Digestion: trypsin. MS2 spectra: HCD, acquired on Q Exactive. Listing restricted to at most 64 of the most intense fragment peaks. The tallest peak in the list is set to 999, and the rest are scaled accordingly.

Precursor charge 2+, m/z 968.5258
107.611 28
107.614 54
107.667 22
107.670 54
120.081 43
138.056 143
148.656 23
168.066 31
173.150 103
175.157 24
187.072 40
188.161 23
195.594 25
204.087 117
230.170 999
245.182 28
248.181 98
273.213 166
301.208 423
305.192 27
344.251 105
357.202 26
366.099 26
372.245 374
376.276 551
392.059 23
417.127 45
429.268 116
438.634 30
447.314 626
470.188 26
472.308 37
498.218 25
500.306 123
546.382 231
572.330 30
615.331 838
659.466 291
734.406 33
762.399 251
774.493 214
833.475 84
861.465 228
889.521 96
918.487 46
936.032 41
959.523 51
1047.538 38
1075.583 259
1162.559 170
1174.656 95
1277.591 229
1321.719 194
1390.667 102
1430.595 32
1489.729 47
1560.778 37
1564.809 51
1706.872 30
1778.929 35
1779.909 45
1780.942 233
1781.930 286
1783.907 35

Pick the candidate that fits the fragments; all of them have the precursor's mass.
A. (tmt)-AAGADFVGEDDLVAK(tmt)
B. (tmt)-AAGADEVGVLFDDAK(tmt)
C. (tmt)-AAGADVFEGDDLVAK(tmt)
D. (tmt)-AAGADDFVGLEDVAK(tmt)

The answer is A. Totals of matched b and y ions: 24 for A, 11 for B, 21 for C and 13 for D.

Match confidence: 0.99
Assigned peaks: {"whole tag": 230.170, "b5": 615.331, "y2": 447.314, "y1": 376.276, "b1": 301.208, "b2": 372.245, "y4": 659.466, "y8": 1075.583, "b6": 762.399, "y3": 546.382, "b11": 1277.591, "b7": 861.465, "y5": 774.493, "y10": 1321.719, "b10": 1162.559, "a1": 273.213, "b4": 500.306, "b3": 429.268, "a2": 344.251, "b12": 1390.667, "y6": 889.521, "y9": 1174.656, "a7": 833.475, "y13": 1564.809, "precursor-H2O++": 959.523, "b13": 1489.729, "b8": 918.487, "int(GEDD)": 417.127, "imm F": 120.081, "int(AD)": 187.072, "b9": 1047.538, "a4": 472.308, "b14": 1560.778, "a6": 734.406}